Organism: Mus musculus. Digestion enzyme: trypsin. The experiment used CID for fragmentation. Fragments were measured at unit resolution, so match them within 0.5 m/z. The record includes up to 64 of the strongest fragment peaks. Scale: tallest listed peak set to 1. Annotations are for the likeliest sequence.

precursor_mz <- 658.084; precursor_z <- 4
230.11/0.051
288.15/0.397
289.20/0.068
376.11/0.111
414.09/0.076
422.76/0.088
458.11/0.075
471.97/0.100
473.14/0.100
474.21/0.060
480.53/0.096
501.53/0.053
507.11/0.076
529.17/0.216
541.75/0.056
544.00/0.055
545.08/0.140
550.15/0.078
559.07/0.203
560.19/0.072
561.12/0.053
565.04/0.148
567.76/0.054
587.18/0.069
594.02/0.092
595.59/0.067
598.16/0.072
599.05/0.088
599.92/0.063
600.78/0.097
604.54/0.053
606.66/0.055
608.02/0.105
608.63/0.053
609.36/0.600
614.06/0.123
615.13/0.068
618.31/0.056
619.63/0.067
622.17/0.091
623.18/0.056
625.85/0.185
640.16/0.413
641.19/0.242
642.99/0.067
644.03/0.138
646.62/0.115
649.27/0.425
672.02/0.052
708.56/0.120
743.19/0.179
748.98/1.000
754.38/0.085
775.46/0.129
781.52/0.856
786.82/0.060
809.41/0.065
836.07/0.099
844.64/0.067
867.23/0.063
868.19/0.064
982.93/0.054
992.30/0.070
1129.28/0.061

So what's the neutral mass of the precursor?
Multiplying (m/z − 1.00728) by 4 gives a neutral mass of 2628.307 Da.

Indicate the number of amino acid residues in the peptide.
20 residues.

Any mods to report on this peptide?
Yes. On the peptide: a TMT 6/10/11-plex tag on the N-terminus and phosphorylation on S3.

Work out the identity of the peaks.
288.15 → y2 +LR
550.15 → y4 +FD
480.53 → y8^2
708.56 → y12^2
471.97 → b5^2
608.02 → b8^2 +ASN
781.52 → b18^3
649.27 → b3-NH3
422.76 → b5-H3PO4^2
559.07 → b8-H3PO4^2
748.98 → y19^3 or b18-H3PO4^3

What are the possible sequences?
[+229.1629]-RLS[+79.9663]FEASNPPFDVGRPFDLR, 0.98

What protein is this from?
Transmembrane protein 131 (Tmem131, O70472), residues 1151 to 1170.

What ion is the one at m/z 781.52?
For m/z 781.52, the assignment is b18^3: the first 18 residues (RLSFEASNPPFDVGRPFD), charge 3+.

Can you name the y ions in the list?
y2, y4, y8 and y12.

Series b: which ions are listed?
b5, b8 and b18.